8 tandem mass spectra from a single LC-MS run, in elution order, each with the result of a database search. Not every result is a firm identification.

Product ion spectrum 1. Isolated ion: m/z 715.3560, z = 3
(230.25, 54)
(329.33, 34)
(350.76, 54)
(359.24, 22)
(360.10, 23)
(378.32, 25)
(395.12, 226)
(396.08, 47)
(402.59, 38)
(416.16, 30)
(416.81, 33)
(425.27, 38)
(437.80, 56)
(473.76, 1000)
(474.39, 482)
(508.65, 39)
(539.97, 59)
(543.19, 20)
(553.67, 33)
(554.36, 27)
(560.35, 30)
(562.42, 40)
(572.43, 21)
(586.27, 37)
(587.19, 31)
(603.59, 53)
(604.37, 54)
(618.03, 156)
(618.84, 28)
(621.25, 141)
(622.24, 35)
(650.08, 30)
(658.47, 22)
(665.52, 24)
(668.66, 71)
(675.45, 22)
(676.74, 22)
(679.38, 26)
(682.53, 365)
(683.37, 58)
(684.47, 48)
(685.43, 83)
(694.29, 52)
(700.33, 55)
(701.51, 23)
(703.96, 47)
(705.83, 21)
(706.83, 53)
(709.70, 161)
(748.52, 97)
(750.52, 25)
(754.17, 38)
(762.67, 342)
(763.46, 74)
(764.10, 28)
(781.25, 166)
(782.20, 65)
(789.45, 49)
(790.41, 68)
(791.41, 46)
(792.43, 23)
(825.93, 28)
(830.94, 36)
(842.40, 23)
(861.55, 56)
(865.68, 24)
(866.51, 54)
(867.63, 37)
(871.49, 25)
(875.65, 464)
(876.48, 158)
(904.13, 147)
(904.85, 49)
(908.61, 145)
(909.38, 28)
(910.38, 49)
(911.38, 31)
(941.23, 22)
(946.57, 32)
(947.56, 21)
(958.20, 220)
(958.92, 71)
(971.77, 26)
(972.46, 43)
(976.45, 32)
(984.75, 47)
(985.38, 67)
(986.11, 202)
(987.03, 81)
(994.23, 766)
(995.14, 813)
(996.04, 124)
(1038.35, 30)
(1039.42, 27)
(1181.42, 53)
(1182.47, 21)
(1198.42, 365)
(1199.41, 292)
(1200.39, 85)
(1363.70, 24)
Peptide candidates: no reliable match

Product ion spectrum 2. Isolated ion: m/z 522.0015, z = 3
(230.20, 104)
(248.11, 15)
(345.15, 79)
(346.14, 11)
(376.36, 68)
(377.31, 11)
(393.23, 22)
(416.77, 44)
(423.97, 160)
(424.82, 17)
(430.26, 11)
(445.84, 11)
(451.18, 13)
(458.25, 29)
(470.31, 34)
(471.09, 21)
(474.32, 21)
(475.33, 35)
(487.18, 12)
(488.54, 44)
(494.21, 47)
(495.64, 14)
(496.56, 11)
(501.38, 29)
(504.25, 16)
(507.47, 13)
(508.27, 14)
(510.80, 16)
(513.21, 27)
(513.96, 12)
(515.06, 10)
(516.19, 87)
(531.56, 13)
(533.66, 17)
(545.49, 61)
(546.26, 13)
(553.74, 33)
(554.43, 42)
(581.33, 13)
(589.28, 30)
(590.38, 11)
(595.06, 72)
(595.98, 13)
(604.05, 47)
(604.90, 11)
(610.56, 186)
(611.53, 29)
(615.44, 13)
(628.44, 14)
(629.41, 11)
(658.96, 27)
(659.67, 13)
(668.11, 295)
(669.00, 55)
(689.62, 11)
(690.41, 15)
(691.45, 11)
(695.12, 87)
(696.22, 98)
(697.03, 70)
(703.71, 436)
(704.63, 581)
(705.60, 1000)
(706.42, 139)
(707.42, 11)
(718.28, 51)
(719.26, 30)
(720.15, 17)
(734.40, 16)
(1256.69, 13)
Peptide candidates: {"(+229.16)-DLME(+14.02)K(+229.16)VK(+229.16)": "35%", "anything else": "65%"}
Labelled peaks:
m/z 376.36: y1+ +K(+229.16)
m/z 475.33: y2+ +V
m/z 416.77: y3++ +K(+229.16)
m/z 488.54: y4++ +E(+14.02)
m/z 553.74: y5++ +M
m/z 610.56: y6++ +L
m/z 345.15: b1+ +(+229.16)-D
m/z 458.25: b2+ +L
m/z 589.28: b3+ +M
m/z 595.06: b6++ +E(+14.02)K(+229.16)V
m/z 516.19: p-H2O+++
m/z 377.31: y1+ 13C
m/z 590.38: b3+ 13C

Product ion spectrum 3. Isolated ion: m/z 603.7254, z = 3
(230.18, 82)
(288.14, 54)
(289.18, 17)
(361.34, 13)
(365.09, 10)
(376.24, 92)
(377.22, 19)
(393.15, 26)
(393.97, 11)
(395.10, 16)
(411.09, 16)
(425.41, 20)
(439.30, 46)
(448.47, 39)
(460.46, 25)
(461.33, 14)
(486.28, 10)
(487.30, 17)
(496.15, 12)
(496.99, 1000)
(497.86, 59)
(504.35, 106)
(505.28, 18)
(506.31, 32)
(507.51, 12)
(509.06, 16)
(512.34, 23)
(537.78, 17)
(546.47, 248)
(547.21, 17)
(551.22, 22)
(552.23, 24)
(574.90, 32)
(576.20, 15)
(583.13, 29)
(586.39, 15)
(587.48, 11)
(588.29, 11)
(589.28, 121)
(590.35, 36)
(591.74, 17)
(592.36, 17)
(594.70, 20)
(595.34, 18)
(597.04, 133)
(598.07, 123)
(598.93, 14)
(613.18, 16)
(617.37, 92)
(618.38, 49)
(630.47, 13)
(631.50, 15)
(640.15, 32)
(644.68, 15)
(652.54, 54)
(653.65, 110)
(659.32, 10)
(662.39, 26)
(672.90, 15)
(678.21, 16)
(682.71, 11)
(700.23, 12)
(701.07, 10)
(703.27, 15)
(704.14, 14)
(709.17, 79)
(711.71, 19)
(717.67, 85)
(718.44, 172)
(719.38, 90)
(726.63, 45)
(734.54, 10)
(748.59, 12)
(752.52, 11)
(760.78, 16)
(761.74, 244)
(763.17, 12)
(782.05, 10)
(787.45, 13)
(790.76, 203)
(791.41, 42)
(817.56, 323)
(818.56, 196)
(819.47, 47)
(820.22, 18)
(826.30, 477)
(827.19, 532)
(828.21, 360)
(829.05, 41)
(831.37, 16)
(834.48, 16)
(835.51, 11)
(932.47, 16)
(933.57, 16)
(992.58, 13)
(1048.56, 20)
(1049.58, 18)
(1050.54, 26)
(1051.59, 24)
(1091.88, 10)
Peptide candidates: none found

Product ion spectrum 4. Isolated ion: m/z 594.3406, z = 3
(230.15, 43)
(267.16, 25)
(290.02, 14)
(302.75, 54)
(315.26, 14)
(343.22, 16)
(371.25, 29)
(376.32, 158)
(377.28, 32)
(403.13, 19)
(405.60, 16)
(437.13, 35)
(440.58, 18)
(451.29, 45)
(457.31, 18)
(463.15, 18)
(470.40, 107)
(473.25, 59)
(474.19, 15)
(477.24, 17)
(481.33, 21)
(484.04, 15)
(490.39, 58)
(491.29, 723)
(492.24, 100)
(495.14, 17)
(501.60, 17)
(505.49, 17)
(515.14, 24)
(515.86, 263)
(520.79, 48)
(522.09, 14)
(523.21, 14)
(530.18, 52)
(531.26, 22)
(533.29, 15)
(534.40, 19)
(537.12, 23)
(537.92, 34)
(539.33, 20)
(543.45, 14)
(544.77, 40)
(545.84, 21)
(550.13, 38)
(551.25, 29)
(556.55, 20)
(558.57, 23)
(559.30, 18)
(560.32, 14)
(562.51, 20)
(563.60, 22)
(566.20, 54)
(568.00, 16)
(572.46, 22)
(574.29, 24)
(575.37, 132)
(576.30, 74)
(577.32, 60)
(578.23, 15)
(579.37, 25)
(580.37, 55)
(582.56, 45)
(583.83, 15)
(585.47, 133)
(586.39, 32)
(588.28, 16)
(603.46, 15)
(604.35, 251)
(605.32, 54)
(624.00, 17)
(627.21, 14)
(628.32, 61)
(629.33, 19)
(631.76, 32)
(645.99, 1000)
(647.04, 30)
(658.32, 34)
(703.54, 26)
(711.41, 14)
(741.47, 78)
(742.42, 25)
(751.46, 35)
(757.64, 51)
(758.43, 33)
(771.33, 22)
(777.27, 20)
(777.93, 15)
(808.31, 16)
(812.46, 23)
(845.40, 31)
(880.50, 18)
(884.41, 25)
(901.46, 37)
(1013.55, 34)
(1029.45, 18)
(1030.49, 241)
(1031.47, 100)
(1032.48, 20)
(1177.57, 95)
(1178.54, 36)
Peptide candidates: {"(+229.16)-DGIILC(+57.02)EFIN(+0.98)K(+229.16)": "99%"}
Modified residues: a TMT 6/10/11-plex tag on the N-terminus, carbamidomethylation on C6, deamidation on N10 and a TMT 6/10/11-plex tag on K11
Calculated mass: 1779.9847 Da
Bonds covered: 7 of 10
Labelled peaks:
m/z 376.32: y1+ +K(+229.16)
m/z 491.29: y2+ +N(+0.98)
m/z 604.35: y3+ +I
m/z 751.46: y4+ +F
m/z 880.50: y5+ +E
m/z 520.79: y6++ +C(+57.02)
m/z 628.32: b4+
m/z 741.47: b5+ +L
m/z 371.25: b5++
m/z 901.46: b6+ +C(+57.02)
m/z 451.29: b6++
m/z 1030.49: b7+ +E
m/z 515.86: b7++
m/z 1177.57: b8+ +F
m/z 645.99: b9++ +I
m/z 473.25: y2-H2O+
m/z 377.28: y1+ 13C
m/z 474.19: y2-H2O+ 13C
m/z 492.24: y2+ 13C
m/z 605.32: y3+ 13C
m/z 629.33: b4+ 13C
m/z 742.42: b5+ 13C
m/z 1031.47: b7+ 13C
m/z 1178.54: b8+ 13C

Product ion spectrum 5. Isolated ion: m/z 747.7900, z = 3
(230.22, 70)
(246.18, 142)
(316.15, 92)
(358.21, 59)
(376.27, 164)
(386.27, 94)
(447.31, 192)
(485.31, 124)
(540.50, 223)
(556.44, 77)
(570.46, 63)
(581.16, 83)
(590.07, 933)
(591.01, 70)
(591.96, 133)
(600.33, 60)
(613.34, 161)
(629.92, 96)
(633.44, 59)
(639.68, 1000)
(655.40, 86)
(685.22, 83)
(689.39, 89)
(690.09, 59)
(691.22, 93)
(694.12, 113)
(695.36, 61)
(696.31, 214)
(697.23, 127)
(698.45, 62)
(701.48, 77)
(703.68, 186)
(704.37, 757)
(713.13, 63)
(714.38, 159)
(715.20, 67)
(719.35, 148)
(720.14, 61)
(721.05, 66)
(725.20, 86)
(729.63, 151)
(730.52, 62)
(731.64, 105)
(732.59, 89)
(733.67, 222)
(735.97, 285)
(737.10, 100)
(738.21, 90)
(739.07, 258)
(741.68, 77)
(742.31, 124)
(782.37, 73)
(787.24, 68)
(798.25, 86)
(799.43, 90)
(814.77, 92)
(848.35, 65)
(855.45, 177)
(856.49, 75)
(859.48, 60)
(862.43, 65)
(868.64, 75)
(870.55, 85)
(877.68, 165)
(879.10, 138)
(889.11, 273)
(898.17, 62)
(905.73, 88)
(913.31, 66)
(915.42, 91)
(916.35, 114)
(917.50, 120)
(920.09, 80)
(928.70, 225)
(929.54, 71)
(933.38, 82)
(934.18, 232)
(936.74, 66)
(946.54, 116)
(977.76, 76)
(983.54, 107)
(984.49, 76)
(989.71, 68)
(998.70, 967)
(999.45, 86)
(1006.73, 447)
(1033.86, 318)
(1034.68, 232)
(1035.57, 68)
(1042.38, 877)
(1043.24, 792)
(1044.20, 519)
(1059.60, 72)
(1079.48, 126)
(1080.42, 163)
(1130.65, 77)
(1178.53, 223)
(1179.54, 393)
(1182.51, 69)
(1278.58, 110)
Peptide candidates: {"(+229.16)-GVVQELQQAISK(+229.16)LE(+14.02)AR": "65%", "anything else": "35%"}
Labelled peaks:
m/z 246.18: y2+ +AR
m/z 859.48: y5+ +K(+229.16)LE(+14.02)
m/z 946.54: y6+ +S
m/z 1059.60: y7+ +I
m/z 1130.65: y8+ +A
m/z 629.92: y9++ +Q
m/z 694.12: y10++ +Q
m/z 879.10: y13++ +QEL
m/z 928.70: y14++ +V
m/z 386.27: b2+ +(+229.16)-GV
m/z 485.31: b3+ +V
m/z 613.34: b4+ +Q
m/z 855.45: b6+ +EL
m/z 983.54: b7+ +Q
m/z 556.44: b8++ +Q
m/z 1182.51: b9+ +A
m/z 591.96: b9++
m/z 998.70: b14++
m/z 1033.86: b15++ +A
m/z 639.68: b10-H2O++
m/z 358.21: a2+
m/z 856.49: b6+ 13C
m/z 984.49: b7+ 13C

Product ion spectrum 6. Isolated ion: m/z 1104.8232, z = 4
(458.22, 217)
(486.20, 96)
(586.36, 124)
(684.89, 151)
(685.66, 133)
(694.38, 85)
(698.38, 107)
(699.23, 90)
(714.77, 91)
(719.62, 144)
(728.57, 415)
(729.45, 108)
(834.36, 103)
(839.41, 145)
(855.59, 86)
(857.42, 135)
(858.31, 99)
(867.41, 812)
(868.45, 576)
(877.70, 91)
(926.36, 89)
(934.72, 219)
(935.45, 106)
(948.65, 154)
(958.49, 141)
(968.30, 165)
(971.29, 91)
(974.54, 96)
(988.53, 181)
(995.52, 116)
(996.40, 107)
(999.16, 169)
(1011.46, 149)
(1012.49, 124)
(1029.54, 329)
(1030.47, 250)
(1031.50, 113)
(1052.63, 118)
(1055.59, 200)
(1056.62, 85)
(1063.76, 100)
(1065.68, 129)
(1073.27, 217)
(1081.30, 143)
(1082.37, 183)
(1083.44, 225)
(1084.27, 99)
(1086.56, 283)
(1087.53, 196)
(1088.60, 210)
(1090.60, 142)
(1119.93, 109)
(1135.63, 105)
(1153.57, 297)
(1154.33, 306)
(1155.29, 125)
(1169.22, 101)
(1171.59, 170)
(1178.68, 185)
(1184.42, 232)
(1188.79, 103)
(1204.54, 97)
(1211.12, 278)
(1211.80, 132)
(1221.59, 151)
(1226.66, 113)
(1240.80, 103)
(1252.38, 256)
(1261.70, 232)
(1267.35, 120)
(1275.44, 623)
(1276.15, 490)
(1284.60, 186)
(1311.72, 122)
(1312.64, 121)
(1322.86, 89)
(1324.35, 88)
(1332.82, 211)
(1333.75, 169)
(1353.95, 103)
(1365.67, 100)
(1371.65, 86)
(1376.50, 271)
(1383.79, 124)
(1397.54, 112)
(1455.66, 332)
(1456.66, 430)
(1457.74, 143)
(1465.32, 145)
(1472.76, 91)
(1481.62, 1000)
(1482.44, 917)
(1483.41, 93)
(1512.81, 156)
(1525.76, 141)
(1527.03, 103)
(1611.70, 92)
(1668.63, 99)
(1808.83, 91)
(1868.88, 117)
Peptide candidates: {"(+229.16)-YTLSYTAGPQGSPLSDPDVQITGNN(+0.98)IMLVASQPALQGPER": "40%", "(+229.16)-YTLSYTAGPQGSPLSDPDVQITGN(+0.98)NIMLVASQPALQGPER": "40%", "(+229.16)-YTLSYTAGPQGSPLSDPDVQ(+0.98)ITGNNIMLVASQPALQGPER": "5%", "anything else": "15%"}
Labelled peaks, taking the likeliest candidate:
m/z 458.22: y4+
m/z 586.36: y5+ +Q
m/z 867.41: y8+ +PAL
m/z 995.52: y9+ +Q
m/z 1153.57: y11+ +AS
m/z 1365.67: y13+ +LV
m/z 948.65: y18++
m/z 999.16: y19++ +T
m/z 1055.59: y20++ +I
m/z 1169.22: y22++ +VQ
m/z 1226.66: y23++ +D
m/z 1275.44: y24++ +P
m/z 1332.82: y25++ +D
m/z 1376.50: y26++ +S
m/z 1481.62: y28++ +PL
m/z 694.38: b4+
m/z 857.42: b5+ +Y
m/z 958.49: b6+ +T
m/z 1029.54: b7+ +A
m/z 1086.56: b8+ +G
m/z 1311.72: b10+ +PQ
m/z 1455.66: b12+ +GS
m/z 728.57: b12++
m/z 1154.33: b20++
m/z 839.41: b5-H2O+
m/z 1011.46: b7-H2O+
m/z 868.45: y8+ 13C
m/z 1030.47: b7+ 13C
m/z 1087.53: b8+ 13C
m/z 1312.64: b10+ 13C

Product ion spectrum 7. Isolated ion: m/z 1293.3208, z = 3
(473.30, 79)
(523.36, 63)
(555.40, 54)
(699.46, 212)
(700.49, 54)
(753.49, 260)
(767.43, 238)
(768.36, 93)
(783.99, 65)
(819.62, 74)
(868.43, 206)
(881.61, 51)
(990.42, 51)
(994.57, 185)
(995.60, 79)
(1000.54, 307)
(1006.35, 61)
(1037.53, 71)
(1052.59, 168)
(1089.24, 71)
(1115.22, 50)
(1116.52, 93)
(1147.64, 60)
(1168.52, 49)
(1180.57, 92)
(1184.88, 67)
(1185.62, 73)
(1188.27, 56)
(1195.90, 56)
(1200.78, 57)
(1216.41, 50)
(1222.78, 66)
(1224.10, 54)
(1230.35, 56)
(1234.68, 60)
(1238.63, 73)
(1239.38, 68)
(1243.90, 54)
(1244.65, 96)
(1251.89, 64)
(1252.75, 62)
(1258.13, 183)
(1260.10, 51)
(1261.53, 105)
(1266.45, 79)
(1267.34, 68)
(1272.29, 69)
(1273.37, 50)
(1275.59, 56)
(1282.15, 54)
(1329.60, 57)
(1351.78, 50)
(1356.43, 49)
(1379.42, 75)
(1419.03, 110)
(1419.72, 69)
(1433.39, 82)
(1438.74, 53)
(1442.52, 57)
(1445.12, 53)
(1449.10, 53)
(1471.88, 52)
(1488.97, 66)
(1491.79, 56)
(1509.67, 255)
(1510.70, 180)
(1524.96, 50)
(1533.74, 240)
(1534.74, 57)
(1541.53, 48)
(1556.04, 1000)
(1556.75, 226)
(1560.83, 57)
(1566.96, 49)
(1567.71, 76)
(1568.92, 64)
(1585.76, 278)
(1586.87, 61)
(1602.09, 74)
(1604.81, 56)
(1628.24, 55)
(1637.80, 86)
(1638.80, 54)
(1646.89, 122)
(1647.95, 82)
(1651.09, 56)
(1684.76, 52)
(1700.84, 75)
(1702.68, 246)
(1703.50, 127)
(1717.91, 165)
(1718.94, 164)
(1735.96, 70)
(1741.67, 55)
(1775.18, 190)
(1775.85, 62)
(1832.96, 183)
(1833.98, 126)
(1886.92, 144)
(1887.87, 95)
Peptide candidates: {"(+229.16)-VEYELSEEGDEPQ(+0.98)YLDLPSTATSVNIPDLLPGR with an M+1 precursor": "65%", "anything else": "35%"}
Labelled peaks:
m/z 555.40: y5+
m/z 767.43: y7+ +PD
m/z 994.57: y9+ +NI
m/z 1180.57: y11+ +SV
m/z 1637.80: y16+
m/z 819.62: y16++
m/z 1184.88: y22++
m/z 1509.67: b11+
m/z 1735.96: b13+ +PQ(+0.98)
m/z 868.43: b13++
m/z 1556.04: b26++
m/z 1433.39: b24-H2O++
m/z 1775.18: y32++ or b30++
m/z 768.36: y7+ 13C
m/z 995.60: y9+ 13C
m/z 1510.70: b11+ 13C
m/z 1638.80: y16+ 13C

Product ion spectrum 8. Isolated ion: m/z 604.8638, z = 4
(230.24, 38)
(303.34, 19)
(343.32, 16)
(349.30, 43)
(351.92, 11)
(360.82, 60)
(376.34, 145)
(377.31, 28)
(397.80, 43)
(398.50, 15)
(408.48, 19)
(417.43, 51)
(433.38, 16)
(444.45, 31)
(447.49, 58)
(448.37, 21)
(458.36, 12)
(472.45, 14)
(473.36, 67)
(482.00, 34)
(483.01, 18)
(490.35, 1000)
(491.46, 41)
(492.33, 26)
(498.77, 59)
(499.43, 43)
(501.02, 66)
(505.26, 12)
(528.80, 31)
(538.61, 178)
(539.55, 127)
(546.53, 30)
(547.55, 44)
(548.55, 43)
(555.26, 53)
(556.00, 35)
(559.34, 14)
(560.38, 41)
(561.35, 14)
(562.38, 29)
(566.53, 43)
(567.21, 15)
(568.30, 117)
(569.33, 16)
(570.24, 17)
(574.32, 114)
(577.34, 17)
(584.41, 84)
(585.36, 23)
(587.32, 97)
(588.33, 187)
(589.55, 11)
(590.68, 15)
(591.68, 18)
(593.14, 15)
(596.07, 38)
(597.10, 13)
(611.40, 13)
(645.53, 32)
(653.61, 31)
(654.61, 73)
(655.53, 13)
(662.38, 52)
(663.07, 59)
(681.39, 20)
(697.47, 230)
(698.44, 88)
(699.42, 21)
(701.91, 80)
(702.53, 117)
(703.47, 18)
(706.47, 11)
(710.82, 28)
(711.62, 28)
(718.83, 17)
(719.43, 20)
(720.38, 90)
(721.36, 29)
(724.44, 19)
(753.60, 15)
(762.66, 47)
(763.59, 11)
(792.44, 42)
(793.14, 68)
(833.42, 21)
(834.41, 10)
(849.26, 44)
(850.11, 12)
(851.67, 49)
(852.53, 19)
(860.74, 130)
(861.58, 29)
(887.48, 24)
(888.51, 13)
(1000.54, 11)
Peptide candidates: {"(+229.16)-LPSGLPVSLLTLYLDNN(+0.98)K(+229.16)": "55%", "(+229.16)-LPSGLPVSLLTLYLDN(+0.98)NK(+229.16)": "45%"}
Labelled peaks, taking the likeliest candidate:
m/z 376.34: y1+ +K(+229.16)
m/z 720.38: y4+ +DNN(+0.98)
m/z 833.42: y5+ +L
m/z 662.38: y9++
m/z 762.66: y11++ +SL
m/z 860.74: y13++ +PV
m/z 584.41: b4+
m/z 697.47: b5+ +L
m/z 473.36: y2-H2O+
m/z 587.32: y3-H2O+
m/z 588.33: y3-NH3+
m/z 538.61: b9-H2O++
m/z 377.31: y1+ 13C
m/z 585.36: b4+ 13C
m/z 698.44: b5+ 13C
m/z 721.36: y4+ 13C
m/z 834.41: y5+ 13C

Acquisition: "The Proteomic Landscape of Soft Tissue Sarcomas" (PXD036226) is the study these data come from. The sample was sourced from Homo sapiens. Proteomic profiling of formalin-fixed paraffin-embedded tumour specimens from 321 soft tissue sarcoma patients across 11 histological subtypes, to find molecular subgroups and prognostic signatures. Samples were multiplexed with TMT 11-plex alongside a pooled reference channel and fractionated, so each run holds a mix of patients. Experimental condition: material: formalin-fixed paraffin-embedded tumour tissue; clinical group: soft tissue sarcoma; mixed: 10 sarcoma patient samples plus pooled reference; fraction: high-pH fraction 05. The digest was prepared with trypsin. Spectra from Orbitrap Fusion Lumos, fragmentation method CID. Fragments were measured at unit resolution, so match them within 0.5 m/z.